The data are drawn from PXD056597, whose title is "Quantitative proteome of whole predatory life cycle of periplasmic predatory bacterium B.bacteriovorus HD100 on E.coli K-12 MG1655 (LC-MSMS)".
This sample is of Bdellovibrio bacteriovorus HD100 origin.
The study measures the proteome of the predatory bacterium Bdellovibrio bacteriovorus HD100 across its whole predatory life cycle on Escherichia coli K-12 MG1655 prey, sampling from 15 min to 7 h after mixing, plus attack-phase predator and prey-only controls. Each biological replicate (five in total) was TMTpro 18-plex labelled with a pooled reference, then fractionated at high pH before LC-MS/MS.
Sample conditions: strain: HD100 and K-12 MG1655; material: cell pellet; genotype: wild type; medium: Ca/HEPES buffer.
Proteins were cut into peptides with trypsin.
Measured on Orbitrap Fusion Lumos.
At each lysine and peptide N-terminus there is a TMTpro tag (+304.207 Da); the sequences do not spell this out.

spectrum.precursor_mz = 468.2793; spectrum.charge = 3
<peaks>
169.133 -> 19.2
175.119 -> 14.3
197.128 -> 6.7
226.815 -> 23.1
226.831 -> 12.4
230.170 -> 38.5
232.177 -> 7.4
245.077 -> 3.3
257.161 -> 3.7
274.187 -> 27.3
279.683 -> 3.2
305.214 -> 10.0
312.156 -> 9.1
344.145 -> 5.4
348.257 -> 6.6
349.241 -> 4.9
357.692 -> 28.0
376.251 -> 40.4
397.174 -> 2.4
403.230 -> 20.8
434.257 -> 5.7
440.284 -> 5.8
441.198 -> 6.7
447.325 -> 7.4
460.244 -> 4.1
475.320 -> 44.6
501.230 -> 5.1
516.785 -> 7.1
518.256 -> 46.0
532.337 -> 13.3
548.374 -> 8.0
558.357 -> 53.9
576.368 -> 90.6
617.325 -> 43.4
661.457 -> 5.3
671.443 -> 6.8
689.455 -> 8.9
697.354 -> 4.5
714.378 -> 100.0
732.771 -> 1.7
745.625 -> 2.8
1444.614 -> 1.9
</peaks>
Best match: AVTIPVDEVR (99%)
Elemental formula: C56[13C]7H108N14[15N]2O19 | Monoisotopic mass: 1401.8152 Da | Intensity explained: 82% | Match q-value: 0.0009 | From protein: Putative flp pilus assembly protein CpaB (CpaB, Q6MRH1) | Residues: 122-131 | Organism: Bdellovibrio bacteriovorus | Observed mass: 1401.816 Da
Matched peaks:
714.378 → y6
576.368 → b3
558.357 → b3-H2O
518.256 → y4
475.320 → b2
617.325 → y5
376.251 → b1
357.692 → y6^2
274.187 → y2
403.230 → y3
169.133 → int. PV-CO
175.119 → y1
305.214 → whole tag
312.156 → int. PVD
689.455 → b4
548.374 → a3
447.325 → a2
671.443 → b4-H2O
441.198 → int. PVDE
197.128 → int. PV
348.257 → a1
344.145 → int. VDE
661.457 → a4
501.230 → y4-NH3
697.354 → y6-NH3
257.161 → y2-NH3
245.077 → int. DE